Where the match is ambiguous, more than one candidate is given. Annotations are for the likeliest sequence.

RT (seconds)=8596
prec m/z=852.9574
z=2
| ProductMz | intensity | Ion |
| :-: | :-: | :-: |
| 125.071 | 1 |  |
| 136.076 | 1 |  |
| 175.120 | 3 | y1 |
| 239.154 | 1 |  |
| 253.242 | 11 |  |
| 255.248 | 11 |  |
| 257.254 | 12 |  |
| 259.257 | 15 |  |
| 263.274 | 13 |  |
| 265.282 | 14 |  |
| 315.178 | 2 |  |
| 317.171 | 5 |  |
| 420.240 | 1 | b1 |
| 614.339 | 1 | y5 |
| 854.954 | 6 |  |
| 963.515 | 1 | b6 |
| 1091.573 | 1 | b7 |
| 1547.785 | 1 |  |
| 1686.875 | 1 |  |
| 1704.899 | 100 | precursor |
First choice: [TMTpro]-DLGEMLQPWGVR
Reliability: 0.90
Modified residues: a TMTpro tag on the N-terminus
Theoretical neutral mass: 1703.8990 Da
Error: +0.8 ppm
Matched intensity: 53%
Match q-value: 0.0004
Neutral mass: 1703.900 Da
Residues whose order the peaks leave open: L2-L6, P8-V11

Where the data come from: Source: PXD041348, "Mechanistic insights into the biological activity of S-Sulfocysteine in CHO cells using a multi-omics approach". The sample was prepared from Cricetulus griseus. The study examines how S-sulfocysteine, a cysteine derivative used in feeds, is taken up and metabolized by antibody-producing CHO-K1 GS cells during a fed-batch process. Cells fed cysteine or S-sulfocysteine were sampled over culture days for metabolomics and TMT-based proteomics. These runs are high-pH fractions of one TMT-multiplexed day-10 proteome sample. Digestion of the proteins employed trypsin. Recorded on timsTOF Pro.